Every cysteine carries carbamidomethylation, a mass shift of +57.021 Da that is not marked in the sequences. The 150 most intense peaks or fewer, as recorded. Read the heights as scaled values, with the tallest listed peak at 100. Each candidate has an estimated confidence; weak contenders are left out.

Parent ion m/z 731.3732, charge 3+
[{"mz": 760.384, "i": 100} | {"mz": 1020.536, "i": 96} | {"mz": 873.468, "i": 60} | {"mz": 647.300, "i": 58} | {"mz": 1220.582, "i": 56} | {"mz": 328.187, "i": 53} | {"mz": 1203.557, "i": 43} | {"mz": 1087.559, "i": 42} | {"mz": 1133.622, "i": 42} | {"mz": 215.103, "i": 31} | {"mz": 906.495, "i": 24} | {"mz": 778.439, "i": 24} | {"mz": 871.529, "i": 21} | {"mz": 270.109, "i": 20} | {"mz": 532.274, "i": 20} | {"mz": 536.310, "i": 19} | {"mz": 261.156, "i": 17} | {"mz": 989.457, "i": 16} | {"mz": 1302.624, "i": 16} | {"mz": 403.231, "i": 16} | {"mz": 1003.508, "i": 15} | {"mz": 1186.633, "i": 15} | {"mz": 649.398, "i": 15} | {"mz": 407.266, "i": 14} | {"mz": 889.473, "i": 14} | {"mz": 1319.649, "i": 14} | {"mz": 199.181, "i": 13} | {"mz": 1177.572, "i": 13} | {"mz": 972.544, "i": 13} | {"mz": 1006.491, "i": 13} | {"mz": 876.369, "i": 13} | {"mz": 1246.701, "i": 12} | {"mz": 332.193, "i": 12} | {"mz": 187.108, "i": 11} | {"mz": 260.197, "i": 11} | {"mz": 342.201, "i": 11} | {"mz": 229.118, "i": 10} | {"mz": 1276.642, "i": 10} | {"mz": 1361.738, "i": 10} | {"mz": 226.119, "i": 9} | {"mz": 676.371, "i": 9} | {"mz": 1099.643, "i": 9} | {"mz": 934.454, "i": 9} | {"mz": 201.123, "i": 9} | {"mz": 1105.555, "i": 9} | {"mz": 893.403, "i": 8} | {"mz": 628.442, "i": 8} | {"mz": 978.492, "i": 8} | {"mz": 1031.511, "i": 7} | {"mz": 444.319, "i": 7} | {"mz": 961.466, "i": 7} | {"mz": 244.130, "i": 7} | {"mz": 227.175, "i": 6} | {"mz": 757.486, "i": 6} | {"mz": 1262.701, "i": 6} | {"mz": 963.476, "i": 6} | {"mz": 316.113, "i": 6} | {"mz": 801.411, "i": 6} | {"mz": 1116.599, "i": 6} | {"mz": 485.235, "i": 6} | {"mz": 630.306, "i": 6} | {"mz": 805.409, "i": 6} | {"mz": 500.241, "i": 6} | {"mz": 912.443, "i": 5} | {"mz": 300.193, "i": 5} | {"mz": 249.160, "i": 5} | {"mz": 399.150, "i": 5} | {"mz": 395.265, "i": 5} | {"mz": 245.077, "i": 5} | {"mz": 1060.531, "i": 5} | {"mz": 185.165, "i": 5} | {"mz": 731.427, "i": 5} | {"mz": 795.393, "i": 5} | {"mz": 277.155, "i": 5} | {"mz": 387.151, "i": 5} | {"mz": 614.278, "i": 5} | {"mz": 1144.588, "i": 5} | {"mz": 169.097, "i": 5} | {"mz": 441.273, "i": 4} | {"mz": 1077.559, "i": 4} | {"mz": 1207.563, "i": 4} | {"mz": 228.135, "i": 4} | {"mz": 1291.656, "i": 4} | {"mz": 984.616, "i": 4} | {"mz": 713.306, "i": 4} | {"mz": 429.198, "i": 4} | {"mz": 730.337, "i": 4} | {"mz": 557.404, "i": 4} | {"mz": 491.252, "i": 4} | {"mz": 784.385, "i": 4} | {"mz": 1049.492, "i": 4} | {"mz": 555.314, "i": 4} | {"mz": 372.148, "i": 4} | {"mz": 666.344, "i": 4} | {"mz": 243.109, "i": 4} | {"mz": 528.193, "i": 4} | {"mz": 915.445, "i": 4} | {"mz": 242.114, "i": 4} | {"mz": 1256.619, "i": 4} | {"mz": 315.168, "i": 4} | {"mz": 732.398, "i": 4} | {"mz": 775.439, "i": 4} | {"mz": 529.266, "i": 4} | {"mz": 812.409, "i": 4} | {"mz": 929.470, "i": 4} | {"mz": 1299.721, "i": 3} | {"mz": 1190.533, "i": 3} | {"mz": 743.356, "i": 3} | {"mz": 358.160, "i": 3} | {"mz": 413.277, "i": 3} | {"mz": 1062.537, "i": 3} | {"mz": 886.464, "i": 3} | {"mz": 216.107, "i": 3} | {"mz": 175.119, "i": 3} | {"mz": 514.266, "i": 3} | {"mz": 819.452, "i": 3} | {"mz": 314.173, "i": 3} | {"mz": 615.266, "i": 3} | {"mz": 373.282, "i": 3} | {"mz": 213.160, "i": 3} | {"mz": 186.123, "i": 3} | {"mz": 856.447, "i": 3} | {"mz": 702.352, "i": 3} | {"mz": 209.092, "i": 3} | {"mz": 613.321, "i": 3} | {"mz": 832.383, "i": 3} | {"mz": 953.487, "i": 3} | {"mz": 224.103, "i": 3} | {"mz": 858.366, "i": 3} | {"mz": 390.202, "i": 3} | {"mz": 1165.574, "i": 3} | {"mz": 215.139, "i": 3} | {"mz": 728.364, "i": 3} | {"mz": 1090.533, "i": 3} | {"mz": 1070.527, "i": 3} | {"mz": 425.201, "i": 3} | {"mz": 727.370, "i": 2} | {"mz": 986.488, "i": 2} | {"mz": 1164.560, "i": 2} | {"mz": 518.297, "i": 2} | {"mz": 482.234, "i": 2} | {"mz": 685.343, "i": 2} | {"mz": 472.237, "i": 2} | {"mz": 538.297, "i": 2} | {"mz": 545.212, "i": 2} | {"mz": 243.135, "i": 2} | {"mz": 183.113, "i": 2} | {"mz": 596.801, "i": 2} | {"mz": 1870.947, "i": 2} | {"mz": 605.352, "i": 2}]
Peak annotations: 261.156: y2, 332.193: y3, 403.231: y4, 532.274: y5, 647.300: y6, 760.384: y7, 873.468: y8, 972.544: y9, 1087.559: y10, 1186.633: y11, 1299.721: y12, 244.130: b2, 893.403: b7, 1006.491: b8, 1105.555: b9, 1220.582: b10, 1319.649: b11, 315.168: y3-NH3, 514.266: y5-H2O, 743.356: y7-NH3, 856.447: y8-NH3, 226.119: b2-H2O, 713.306: b6-NH3, 876.369: b7-NH3, 989.457: b8-NH3, 1203.557: b10-NH3, 1302.624: b11-NH3, 978.492: a8, 1077.559: a9, 1291.656: a11, 185.165: LV-CO internal, 187.108: VD-CO internal, 199.181: IL-CO internal, 201.123: LD-CO internal, 213.160: LV internal, 215.103: VD internal, 227.175: IL internal, 229.118: LD internal, 245.077: DE internal, 249.160: YL-CO internal, 277.155: YL internal, 314.173: VDV internal, 316.113: EEG internal, 328.187: LVD internal, 342.201: ILD internal, 358.160: LDE internal, 387.151: DEAA internal, 429.198: LDEA internal, 441.273: DVIL internal, 491.252: YLVD internal, 216.107: VD internal+i
Interpretation: KDEEGK(carb)YLVDVILDEAANK (confidence 45%) / K(carb)DEEGKYLVDVILDEAANK (confidence 35%) / (carb)-KDEEGKYLVDVILDEAANK (confidence 10%)
Measured neutral mass: 2191.098 Da

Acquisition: The biological material was derived from Enterobacter cloacae. Experimental condition: strain: ATCC 23355; material: cell lysate; extract: streptavidin enrichment of click-labelled proteins. enzyme=trypsin. Source instrument: Q Exactive Plus. Fragment m/z values are singly charged equivalents where a charge could be assigned, and as recorded otherwise.